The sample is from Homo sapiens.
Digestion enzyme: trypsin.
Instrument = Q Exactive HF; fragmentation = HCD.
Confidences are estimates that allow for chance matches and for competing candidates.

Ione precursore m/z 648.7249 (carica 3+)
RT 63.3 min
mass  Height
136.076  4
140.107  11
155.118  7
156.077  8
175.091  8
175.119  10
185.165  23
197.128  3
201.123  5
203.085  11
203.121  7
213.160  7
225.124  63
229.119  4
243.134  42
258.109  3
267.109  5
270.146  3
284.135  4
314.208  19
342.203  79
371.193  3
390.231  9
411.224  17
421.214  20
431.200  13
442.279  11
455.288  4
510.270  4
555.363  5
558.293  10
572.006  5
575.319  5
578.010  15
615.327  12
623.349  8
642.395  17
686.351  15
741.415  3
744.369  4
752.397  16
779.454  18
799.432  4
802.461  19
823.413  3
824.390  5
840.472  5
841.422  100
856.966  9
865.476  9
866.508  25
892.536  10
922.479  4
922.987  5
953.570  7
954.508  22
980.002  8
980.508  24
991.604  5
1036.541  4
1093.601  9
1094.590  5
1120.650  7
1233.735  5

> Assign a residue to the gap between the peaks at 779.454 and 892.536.
Observed difference: 113.082. Matching residue: leucine or isoleucine (L/I). Residue mass: 113.084.

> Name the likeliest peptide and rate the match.
#1 VIKGAEILEVLHSLPAVR	0.99

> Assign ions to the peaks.
175.119 y1+
185.165 a2+
213.160 b2+
258.109 int(GAE)
342.203 int(LEV)
371.193 int(GAEI)
390.231 y7++
442.279 y4+
455.288 int(ILEV)
555.363 y5+
578.010 y16+++
642.395 y6+
779.454 y7+
802.461 y15++
866.508 y16++
892.536 y8+
953.570 b9+
991.604 y9+
1120.650 y10+
1233.735 y11+
Likely interfering peptide: MALDIEIATYR, charge 2, m/z 648.34; its peaks: b2+ 203.085, b4+ 431.200, y4+ 510.270, y5+ 623.349, y6+ 752.397, y7+ 865.476, y8+ 980.508